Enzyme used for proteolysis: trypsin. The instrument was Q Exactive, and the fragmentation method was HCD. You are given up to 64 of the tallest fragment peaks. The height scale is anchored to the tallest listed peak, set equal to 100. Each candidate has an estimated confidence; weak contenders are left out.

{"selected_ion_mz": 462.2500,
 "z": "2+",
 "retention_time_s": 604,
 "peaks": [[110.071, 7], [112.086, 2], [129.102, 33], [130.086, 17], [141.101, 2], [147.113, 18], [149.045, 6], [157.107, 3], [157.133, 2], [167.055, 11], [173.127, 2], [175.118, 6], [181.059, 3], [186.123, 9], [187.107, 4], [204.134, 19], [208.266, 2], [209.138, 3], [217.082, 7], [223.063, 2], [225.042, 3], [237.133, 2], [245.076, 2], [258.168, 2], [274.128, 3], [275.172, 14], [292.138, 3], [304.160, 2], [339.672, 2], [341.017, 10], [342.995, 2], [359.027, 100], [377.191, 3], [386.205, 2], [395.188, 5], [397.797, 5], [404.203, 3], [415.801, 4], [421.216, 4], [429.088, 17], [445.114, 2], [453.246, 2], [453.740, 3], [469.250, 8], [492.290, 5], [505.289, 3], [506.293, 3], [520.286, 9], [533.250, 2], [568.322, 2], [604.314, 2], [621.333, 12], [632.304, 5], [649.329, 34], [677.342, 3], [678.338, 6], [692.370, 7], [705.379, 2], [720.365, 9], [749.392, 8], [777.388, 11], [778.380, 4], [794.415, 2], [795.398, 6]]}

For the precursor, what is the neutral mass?
Mass (neutral) 922.485 Da, computed as (m/z − 1.00728) × 2.

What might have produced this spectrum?
RYTVEAGK
Confidence in the match: 0.99
Next best: none close

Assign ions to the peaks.
147.113 y1, 204.134 y2, 275.172 y3, 421.216 b3, 520.286 b4, 649.329 b5, 720.365 b6, 777.388 b7, 129.102 y1-H2O, 130.086 y1-NH3, 186.123 y2-H2O, 187.107 y2-NH3, 386.205 y4-H2O, 632.304 b5-NH3, 492.290 a4, 621.333 a5, 692.370 a6, 749.392 a7, 453.246 parent-H2O 2+, 453.740 parent-NH3 2+, 112.086 immonium R-NH3